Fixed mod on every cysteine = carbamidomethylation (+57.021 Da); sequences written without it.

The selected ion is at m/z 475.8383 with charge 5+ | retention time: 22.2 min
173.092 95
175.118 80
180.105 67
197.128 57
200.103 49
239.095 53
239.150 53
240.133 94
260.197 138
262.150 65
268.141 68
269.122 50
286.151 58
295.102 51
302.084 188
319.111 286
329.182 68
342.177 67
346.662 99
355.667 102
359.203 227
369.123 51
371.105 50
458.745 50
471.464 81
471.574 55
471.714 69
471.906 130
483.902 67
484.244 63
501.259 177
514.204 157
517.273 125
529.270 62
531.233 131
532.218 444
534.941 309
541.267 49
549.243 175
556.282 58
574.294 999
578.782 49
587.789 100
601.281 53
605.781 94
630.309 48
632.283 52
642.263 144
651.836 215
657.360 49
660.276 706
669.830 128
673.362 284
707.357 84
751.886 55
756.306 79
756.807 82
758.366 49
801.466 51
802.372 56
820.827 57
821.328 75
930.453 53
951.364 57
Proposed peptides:
1. ERMDQITAQKEEDKVGGTPSR (99%)
PTMs: none; Precursor mass error: +0.2 ppm; Protein match: Synaptopodin-2 (SYNPO2, Q9UMS6); Protein positions: 500-520; Observed mass: 2374.155 Da; Residues the ladder does not order: E1-R2, M3-D4, A8-Q9, D13-K14, G17-T18
Peak identities: 173.092: internal TA, 175.118: y1, 180.105: y3^2, 200.103: internal AQ, 262.150: y2, 268.141: b2-H2O, 269.122: b2-NH3, 286.151: b2, 342.177: y3-NH3, 359.203: y3, 458.745: y9^2, 501.259: y14^3, 514.204: b4-H2O, 517.273: y5, 531.233: internal RMDQ, 532.218: b4, 534.941: y15^3, 556.282: y6-H2O, 574.294: y6, 578.782: y11-H2O^2, 587.789: y11^2, 632.283: a5, 642.263: b5-H2O, 651.836: y12^2, 660.276: b5, 673.362: y7, 707.357: y13-NH3^2

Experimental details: The origin of the sample is Homo sapiens. Experimental condition: material: saphenous vein tissue; clinical group: varicose vein; extract: 4 M guanidine hydrochloride extract. Enzymatic digestion was performed using trypsin. Fragmentation by HCD.